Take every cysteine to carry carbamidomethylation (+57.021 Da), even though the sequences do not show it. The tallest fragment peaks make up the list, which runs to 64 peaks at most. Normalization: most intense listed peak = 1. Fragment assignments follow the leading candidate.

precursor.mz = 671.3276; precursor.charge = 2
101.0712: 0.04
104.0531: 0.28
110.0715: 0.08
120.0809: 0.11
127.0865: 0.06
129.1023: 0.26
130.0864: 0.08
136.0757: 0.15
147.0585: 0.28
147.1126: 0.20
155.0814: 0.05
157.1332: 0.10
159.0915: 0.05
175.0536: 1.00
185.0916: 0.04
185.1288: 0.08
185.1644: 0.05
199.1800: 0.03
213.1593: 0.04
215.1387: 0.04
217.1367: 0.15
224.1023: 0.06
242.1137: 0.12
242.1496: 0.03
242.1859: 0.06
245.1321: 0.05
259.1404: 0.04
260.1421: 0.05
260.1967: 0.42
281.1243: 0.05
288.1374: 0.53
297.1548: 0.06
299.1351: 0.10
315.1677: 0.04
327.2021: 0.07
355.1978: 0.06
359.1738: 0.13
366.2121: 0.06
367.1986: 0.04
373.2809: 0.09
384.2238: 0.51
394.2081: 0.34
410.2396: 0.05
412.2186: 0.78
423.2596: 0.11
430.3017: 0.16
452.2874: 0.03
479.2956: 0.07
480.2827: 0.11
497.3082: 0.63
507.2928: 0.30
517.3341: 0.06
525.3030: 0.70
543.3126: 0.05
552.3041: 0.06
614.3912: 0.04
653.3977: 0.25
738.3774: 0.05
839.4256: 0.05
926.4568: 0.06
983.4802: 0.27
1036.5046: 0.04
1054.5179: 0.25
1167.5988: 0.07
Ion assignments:
- 147.1126: y1
- 260.1967: y2
- 423.2596: y3
- 552.3041: y4
- 738.3774: y5
- 839.4256: y6
- 926.4568: y7
- 983.4802: y8
- 1054.5179: y9
- 1167.5988: y10
- 175.0536: b1
- 288.1374: b2
- 359.1738: b3
- 129.1023: y1-H2O
- 130.0864: y1-NH3
- 242.1859: y2-H2O
- 1036.5046: y9-H2O
- 147.0585: a1
- 260.1421: a2
- 157.1332: int(LA-CO)
- 185.1288: int(LA)
- 242.1496: int(LAG)
- 104.0531: immonium M
- 136.0757: immonium Y
- 159.0915: immonium W
Peptide matches:
- [Carbamyl]-MLAGSTWEYLK, probability 90%
Formula: C61H92N14O18S
Precursor mass error: -2.1 ppm
Matched intensity: 45%
Bonds covered: 10 of 10
Protein's organism: Nematostella vectensis
Order not shown by the fragments: none

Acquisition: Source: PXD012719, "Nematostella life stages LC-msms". Taxon: Nematostella vectensis. Protease: trypsin. How were the spectra acquired? On Q Exactive, using HCD.